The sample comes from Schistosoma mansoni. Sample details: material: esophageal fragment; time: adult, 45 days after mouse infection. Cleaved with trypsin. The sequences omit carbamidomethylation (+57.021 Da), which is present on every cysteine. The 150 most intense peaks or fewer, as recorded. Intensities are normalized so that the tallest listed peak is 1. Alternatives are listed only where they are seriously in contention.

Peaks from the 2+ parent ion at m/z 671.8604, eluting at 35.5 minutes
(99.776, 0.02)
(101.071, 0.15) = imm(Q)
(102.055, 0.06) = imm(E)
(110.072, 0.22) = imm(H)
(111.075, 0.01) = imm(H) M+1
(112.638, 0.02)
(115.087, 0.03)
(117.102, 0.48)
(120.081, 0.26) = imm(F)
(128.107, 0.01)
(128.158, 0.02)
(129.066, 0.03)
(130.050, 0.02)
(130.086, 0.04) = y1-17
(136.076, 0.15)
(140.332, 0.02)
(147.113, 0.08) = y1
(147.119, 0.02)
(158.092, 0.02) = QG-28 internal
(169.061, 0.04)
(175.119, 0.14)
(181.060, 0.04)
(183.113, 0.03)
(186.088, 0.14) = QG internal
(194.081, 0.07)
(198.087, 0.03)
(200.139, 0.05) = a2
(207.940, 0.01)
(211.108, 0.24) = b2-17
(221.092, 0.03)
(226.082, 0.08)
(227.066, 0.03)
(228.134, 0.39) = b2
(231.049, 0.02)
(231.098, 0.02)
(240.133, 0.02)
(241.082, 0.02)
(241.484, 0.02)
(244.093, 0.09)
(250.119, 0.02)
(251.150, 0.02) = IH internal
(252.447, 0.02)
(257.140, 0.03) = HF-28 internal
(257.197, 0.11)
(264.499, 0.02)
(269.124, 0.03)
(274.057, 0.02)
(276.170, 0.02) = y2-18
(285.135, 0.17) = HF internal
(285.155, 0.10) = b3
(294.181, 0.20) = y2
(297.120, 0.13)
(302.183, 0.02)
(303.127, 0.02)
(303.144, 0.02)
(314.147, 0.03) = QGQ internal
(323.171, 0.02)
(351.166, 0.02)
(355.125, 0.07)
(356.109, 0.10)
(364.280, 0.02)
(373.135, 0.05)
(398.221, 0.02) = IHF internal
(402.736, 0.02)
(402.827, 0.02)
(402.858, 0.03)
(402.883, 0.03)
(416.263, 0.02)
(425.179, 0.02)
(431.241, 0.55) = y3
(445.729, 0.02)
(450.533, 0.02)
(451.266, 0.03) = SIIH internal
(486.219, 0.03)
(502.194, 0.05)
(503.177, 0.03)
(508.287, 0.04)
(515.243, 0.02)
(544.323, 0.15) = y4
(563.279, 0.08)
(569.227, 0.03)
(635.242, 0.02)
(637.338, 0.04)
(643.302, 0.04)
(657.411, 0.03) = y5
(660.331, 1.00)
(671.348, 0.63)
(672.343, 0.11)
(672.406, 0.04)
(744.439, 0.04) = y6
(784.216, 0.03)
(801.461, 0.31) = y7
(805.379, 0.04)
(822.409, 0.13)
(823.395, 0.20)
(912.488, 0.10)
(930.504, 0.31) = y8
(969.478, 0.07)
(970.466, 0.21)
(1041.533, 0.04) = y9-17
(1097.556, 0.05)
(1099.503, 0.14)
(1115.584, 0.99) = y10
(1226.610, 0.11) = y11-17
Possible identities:
1. VQGQEGSIIHFK	99%
Mods: none
Molecular formula: C60H95N17O18
Calculated mass: 1341.7041 Da
Precursor error: +1.6 ppm
Explained intensity: 47%
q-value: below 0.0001
From protein: Small ubiquitin-related modifier (Q2VU48)
Residues: 18-29
Taxon: Schistosoma mansoni
Observed mass: 1341.706 Da
Residues whose order the peaks leave open: V1-Q2